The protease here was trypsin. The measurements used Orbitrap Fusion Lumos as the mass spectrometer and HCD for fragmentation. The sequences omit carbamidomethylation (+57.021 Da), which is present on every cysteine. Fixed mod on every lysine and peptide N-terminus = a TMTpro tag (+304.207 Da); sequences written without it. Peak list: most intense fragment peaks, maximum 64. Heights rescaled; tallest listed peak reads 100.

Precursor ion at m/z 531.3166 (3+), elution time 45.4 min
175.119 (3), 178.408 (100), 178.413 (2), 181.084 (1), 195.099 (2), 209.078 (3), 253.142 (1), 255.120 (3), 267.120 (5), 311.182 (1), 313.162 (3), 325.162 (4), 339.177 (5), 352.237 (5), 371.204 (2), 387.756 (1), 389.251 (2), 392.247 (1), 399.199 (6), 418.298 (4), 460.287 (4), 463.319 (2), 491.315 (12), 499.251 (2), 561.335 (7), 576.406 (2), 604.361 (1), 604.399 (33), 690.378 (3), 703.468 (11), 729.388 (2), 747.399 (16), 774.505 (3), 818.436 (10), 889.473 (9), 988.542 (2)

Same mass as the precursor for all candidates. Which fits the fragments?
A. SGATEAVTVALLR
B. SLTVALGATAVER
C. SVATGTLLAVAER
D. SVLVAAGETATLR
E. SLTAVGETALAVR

SVLVAAGETATLR, choice D.

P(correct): 99%
Peak annotations: 175.119: y1 | 389.251: y3 | 392.247: b1 | 460.287: y4 | 463.319: a2 | 491.315: b2 | 561.335: y5 | 576.406: a3 | 604.399: b3 | 690.378: y6 | 703.468: b4 | 729.388: y7-18 | 747.399: y7 | 774.505: b5 | 818.436: y8 | 889.473: y9 | 988.542: y10